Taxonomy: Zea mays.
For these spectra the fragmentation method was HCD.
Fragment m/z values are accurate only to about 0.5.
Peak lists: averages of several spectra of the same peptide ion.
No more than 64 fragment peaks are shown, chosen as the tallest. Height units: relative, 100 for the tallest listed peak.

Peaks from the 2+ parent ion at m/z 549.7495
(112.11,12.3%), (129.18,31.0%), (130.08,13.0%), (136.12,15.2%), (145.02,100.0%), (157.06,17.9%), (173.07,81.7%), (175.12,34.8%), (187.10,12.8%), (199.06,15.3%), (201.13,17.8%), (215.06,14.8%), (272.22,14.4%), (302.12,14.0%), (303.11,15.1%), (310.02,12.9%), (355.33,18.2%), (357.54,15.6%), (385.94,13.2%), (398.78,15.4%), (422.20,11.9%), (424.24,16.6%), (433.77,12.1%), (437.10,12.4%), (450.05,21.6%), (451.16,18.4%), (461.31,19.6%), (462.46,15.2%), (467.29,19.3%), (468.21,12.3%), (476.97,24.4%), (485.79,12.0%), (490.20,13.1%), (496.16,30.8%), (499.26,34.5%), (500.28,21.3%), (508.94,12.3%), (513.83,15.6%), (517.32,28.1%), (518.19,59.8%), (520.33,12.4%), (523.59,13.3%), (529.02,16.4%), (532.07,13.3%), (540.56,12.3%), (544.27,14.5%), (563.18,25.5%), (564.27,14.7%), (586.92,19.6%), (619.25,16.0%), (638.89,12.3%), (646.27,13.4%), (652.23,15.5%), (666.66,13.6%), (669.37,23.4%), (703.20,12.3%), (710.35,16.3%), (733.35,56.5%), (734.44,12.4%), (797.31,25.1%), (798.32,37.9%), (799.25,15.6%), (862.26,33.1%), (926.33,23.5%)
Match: TAESM[Oxidation]IM[Oxidation]QR
Est. probability: 99%
Mods: oxidation on M5 and oxidation on M7 | Elemental formula: C42H75N13O17S2 | Theoretical neutral mass: 1097.4845 Da | Intensity explained: 34% | Cleavages seen: 8 of 8
Peak annotations:
(112.11,12.3%) (?), (129.18,31.0%) (?), (130.08,13.0%) (?), (136.12,15.2%) (?), (145.02,100.0%) (a2), (157.06,17.9%) (y1-H2O), (173.07,81.7%) (b2), (175.12,34.8%) (y1), (187.10,12.8%) (?), (199.06,15.3%) (?), (201.13,17.8%) (?), (215.06,14.8%) (?), (272.22,14.4%) (?), (302.12,14.0%) (b3), (303.11,15.1%) (y2), (310.02,12.9%) (?), (355.33,18.2%) (?), (357.54,15.6%) (?), (385.94,13.2%) (?), (398.78,15.4%) (?), (422.20,11.9%) (?), (424.24,16.6%) (?), (433.77,12.1%) (?), (437.10,12.4%) (?), (450.05,21.6%) (y3), (451.16,18.4%) (?), (461.31,19.6%) (?), (462.46,15.2%) (?), (467.29,19.3%) (?), (468.21,12.3%) (?), (476.97,24.4%) (?), (485.79,12.0%) (?), (490.20,13.1%) (?), (496.16,30.8%) (?), (499.26,34.5%) (y8++), (500.28,21.3%) (?), (508.94,12.3%) (?), (513.83,15.6%) (?), (517.32,28.1%) (?), (518.19,59.8%) (b5-H2O), (520.33,12.4%) (?), (523.59,13.3%) (?), (529.02,16.4%) (?), (532.07,13.3%) (?), (540.56,12.3%) (?), (544.27,14.5%) (?), (563.18,25.5%) (y4), (564.27,14.7%) (?), (586.92,19.6%) (?), (619.25,16.0%) (?), (638.89,12.3%) (?), (646.27,13.4%) (?), (652.23,15.5%) (?), (666.66,13.6%) (?), (669.37,23.4%) (?), (703.20,12.3%) (?), (710.35,16.3%) (y5), (733.35,56.5%) (?), (734.44,12.4%) (?), (797.31,25.1%) (y6), (798.32,37.9%) (?), (799.25,15.6%) (?), (862.26,33.1%) (?), (926.33,23.5%) (y7)